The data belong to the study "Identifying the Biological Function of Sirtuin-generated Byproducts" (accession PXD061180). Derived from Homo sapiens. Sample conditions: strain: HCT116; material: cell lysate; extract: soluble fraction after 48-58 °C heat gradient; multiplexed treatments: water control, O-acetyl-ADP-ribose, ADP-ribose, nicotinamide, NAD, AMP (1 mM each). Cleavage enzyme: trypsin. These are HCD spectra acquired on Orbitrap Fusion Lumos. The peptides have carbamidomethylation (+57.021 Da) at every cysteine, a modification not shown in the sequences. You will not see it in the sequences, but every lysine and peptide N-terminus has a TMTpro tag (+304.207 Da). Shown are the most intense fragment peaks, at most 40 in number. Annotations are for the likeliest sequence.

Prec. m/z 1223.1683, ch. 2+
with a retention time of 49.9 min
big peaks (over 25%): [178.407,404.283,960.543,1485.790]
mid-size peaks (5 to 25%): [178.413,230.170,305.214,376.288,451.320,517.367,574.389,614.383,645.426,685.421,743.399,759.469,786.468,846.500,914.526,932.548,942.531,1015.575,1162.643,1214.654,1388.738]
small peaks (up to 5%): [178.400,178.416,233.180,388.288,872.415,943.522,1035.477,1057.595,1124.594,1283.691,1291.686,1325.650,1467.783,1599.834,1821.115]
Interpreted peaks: 1485.790: y10, 960.543: b7, 404.283: b1, 451.320: y1, 614.383: y2, 517.367: b2, 685.421: y3, 846.500: b6, 759.469: b5, 743.399: y10++, 1388.738: y9, 645.426: b4, 786.468: y4, 932.548: a7, 1015.575: y6, 376.288: a1, 1214.654: precursor-NH3++, 305.214: cleaved tag, 574.389: b3, 914.526: y5, 1162.643: y7, 942.531: b7-H2O, 1283.691: b10, 1057.595: b8, 943.522: b7-NH3, 1467.783: y10-H2O, 1291.686: y8, 1599.834: y11
Best candidate: VLGANSNPPEFTQTAYK [almost certain]
Modifications: only the fixed ones; Molecular formula: C98[13C]14H175N23[15N]4O33; Precursor error: +1.0 ppm; Bond coverage: 16 of 16; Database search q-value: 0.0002; Species: Homo sapiens; Measured neutral mass: 2444.322 Da; Order taken from the database: none